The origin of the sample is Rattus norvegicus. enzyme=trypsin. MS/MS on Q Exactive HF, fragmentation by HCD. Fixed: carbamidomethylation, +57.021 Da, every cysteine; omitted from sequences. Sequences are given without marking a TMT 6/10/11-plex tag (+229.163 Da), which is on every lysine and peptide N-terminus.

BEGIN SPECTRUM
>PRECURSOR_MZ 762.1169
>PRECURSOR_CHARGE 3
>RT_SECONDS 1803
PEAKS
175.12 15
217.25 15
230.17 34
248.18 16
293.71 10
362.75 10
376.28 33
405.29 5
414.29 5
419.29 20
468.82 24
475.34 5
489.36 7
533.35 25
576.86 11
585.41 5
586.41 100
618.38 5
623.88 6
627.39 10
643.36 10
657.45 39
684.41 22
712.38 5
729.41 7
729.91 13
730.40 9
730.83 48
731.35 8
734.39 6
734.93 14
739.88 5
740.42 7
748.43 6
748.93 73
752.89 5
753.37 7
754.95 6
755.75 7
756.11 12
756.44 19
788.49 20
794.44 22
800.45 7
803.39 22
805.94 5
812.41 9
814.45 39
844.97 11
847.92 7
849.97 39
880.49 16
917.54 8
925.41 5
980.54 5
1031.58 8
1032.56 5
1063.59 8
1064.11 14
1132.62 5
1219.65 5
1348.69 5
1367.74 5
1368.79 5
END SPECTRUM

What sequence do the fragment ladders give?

With a charge of 3+, the precursor at m/z 762.1169 amounts to 2283.329 Da as a neutral molecule.

y series | from C-terminus | start H2O + H+ (19.018):
y1 376.28: +357.26 = K(+229.16)
y2 489.36: +113.08 = L/I
y3 586.41: +97.05 = P
y4 657.45: +71.04 = A
y5 788.49: +131.04 = M
y6 917.54: +129.05 = E
y7 1031.58: +114.04 = N
y8 1132.62: +101.04 = T
y9 1219.65: +87.03 = S
y10 1348.69: +129.04 = E
MH+ minus the last y ion: 935.65 = unidentified residues

The steps fix [gap 935.65]ESTNEMAPLK, where a mass stands for residues that they leave open. Any L could be I.

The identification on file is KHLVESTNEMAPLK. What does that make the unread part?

935.65 = (+229.16)-K(+229.16)HLV (calculated 935.632)
Peptide mass: 2283.323 Da (calculated).

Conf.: 99%
Explained peaks: whole tag 230.17, y3^2+ 293.71, b2^2+ 362.75, y1 376.28, b3^2+ 419.29, b4^2+ 468.82, y2 489.36, b5^2+ 533.35, b6^2+ 576.86, y3 586.41, b7-H2O^2+ 618.38, b7^2+ 627.39, y4 657.45, b8^2+ 684.41, b9-NH3^2+ 740.42, b9^2+ 748.93, precursor-H2O^3+ 756.11, precursor-NH3^3+ 756.44, y5 788.49, b10-NH3^2+ 805.94, b10^2+ 814.45, b11^2+ 849.97, y6 917.54, y7 1031.58, y8 1132.62, y9 1219.65, y10 1348.69